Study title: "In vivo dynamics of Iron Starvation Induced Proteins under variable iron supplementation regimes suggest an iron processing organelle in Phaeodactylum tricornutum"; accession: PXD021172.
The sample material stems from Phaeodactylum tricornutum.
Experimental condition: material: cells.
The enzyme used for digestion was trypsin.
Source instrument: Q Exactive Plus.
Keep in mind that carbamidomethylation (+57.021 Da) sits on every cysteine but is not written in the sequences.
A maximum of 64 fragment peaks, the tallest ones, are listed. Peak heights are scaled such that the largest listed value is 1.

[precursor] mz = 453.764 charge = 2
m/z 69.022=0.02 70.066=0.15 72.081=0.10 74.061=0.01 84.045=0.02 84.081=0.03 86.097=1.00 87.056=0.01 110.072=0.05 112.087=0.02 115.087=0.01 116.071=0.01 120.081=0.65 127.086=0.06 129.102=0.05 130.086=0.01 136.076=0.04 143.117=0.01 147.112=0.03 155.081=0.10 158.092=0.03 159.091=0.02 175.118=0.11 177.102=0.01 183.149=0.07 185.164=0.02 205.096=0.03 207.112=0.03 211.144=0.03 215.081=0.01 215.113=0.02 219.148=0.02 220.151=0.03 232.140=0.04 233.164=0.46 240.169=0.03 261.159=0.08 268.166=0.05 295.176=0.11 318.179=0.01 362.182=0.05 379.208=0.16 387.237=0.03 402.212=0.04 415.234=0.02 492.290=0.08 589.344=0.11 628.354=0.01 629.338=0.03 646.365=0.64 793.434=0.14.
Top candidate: LFGPIFGR
Confidence in the match: 0.99
Chemical formula: C45H67N11O9
Theoretical neutral mass: 905.5123 Da
Share of listed intensity explained: 87%
From protein: Plastid lipid-associated protein/fibrillin conserved domain-containing protein (PTTT1_LOCUS33676, A0A8J9T7L4)
Species: Phaeodactylum tricornutum
Observed mass: 905.513 Da
Peak annotations: 86.097 -> immonium L/I; 120.081 -> immonium F; 646.365 -> y6; 233.164 -> a2; 379.208 -> y3; 70.066 -> immonium P; 793.434 -> y7; 589.344 -> y5; 175.118 -> y1; 295.176 -> y5 2+; 155.081 -> internal-GP; 492.290 -> y4; 261.159 -> b2; 183.149 -> internal-PI-CO; 127.086 -> internal-GP-CO; 362.182 -> y3-NH3; 268.166 -> internal-GPI; 232.140 -> y2; 629.338 -> y6-NH3; 211.144 -> internal-PI; 205.096 -> internal-FG; 387.237 -> a4; 158.092 -> y1-NH3; 215.113 -> y2-NH3; 415.234 -> b4; 112.087 -> immonium R-NH3; 177.102 -> internal-FG-CO; 318.179 -> b3